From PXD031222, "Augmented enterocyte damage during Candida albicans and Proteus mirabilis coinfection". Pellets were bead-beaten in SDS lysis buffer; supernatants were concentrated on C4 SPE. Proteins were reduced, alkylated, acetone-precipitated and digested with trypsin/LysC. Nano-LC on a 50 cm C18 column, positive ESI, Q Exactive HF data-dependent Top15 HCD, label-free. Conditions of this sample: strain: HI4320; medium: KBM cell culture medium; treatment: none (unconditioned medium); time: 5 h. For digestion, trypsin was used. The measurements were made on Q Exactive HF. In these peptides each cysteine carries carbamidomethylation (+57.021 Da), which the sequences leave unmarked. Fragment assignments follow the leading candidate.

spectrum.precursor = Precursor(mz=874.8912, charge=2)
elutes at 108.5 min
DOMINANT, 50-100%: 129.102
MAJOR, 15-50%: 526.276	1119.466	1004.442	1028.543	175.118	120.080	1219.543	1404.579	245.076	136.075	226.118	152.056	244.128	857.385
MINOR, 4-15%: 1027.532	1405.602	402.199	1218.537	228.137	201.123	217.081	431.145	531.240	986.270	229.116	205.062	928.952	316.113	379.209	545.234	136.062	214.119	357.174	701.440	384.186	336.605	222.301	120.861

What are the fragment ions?
175.118  y1+ +R
379.209  y3+ +FG
526.276  y4+ +F
857.385  y7+ +SED
1004.442  y8+ +F
1119.466  y9+ +D
1218.537  y10+ +V
217.081  b2+ +TD
402.199  b4+ +KG
531.240  b5+ +E
384.186  b4-H2O+
120.080  imm. F

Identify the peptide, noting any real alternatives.
TDKGEVDFSEDFFGR
Confidence in the match: 0.99
Other candidates: none close